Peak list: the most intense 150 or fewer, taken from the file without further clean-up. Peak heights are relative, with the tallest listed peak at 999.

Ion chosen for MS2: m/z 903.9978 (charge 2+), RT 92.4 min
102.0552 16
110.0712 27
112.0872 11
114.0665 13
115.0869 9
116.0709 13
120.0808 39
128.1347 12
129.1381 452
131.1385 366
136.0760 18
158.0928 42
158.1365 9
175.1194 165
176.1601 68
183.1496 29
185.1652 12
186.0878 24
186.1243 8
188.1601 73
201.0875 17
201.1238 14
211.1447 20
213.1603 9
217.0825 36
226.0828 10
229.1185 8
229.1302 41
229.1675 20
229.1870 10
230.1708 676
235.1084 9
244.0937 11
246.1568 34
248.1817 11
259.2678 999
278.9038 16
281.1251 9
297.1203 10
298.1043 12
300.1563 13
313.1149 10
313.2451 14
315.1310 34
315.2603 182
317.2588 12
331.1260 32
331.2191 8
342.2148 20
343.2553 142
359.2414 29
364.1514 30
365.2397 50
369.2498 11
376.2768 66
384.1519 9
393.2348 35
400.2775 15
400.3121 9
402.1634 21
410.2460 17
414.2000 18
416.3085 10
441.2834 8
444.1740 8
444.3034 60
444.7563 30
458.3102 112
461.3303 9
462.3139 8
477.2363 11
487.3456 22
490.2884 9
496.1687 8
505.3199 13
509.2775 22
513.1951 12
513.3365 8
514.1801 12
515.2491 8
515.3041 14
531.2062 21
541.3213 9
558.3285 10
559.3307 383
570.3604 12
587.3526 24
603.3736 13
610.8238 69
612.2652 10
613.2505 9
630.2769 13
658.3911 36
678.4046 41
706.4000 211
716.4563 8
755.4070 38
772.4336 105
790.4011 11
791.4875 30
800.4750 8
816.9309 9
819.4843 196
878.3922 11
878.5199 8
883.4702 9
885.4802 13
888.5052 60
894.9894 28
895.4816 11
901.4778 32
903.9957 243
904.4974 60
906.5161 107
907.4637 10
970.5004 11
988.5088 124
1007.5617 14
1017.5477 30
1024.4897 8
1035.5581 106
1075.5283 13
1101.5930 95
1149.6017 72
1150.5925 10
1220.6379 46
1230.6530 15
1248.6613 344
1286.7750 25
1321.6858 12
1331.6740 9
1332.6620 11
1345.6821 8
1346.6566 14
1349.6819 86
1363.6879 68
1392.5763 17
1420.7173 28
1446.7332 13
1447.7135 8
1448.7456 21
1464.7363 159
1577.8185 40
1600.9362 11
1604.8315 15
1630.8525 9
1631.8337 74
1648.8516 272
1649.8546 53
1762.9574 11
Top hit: (+229.16)-ITDFLSENAEVIAR
Assignment confidence: 99%
Other possibilities: -
Elemental formula: C77[13C]4H132N19[15N]O26; Share of listed intensity explained: 68%; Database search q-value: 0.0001; Taxon: Bacillus subtilis; Measured neutral mass: 1805.981 Da
What each peak is: 102.0552 imm(E) | 112.0872 imm(R-NH3) | 120.0808 imm(F) | 128.1347 reporter ion | 129.1381 reporter ion | 131.1385 reporter ion | 158.0928 y1-NH3+ | 175.1194 y1+ | 185.1652 internal VI-CO | 186.0878 internal NA | 201.0875 internal AE | 201.1238 internal LS | 213.1603 internal VI | 217.0825 internal TD | 226.0828 internal EN-H2O | 229.1185 internal EV | 229.1302 y2-NH3+ | 230.1708 intact tag | 244.0937 internal EN | 246.1568 y2+ | 297.1203 internal ENA-H2O | 300.1563 internal AEV | 313.1149 internal SEN-H2O | 315.1310 internal ENA | 315.2603 a1+ | 331.1260 internal SEN | 342.2148 y3-NH3+ | 343.2553 b1+ | 359.2414 y3+ | 364.1514 internal TDF | 402.1634 internal SENA | 414.2000 internal NAEV | 416.3085 a2+ | 441.2834 y4-NH3+ | 444.1740 internal ENAE | 444.3034 b2+ | 458.3102 y4+ | 477.2363 internal TDFL | 541.3213 b3-H2O+ | 559.3307 b3+ | 587.3526 y5+ | 658.3911 y6+ | 678.4046 a4+ | 706.4000 b4+ | 755.4070 y7-NH3+ | 772.4336 y7+ | 791.4875 a5+ | 819.4843 b5+ | 878.5199 a6+ | 883.4702 y8-H2O+ | 888.5052 b6-H2O+ | 894.9894 precursor-H2O++ | 901.4778 y8+ | 903.9957 precursor++ | 904.4974 precursor++ isotope | 906.5161 b6+ | 970.5004 y9-H2O+ | 988.5088 y9+ | 1007.5617 a7+ | 1017.5477 b7-H2O+ | 1035.5581 b7+ | 1101.5930 y10+ | 1149.6017 b8+ | 1220.6379 b9+ | 1230.6530 y11-H2O+ | 1248.6613 y11+ | 1321.6858 a10+ | 1331.6740 b10-H2O+ | 1332.6620 b10-NH3+ | 1345.6821 y12-H2O+ | 1346.6566 y12-NH3+ | 1349.6819 b10+ | 1363.6879 y12+ | 1446.7332 y13-H2O+ | 1447.7135 y13-NH3+ | 1448.7456 b11+ | 1464.7363 y13+

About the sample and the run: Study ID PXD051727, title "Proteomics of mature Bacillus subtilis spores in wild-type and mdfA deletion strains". Organism of origin: Bacillus subtilis PY79. Recorded for this sample: strain: PY79; material: mature spores; extract: high pH reversed-phase peptide fraction; fraction: 3. Enzyme used for proteolysis: trypsin. Instrument for these spectra: Orbitrap Fusion.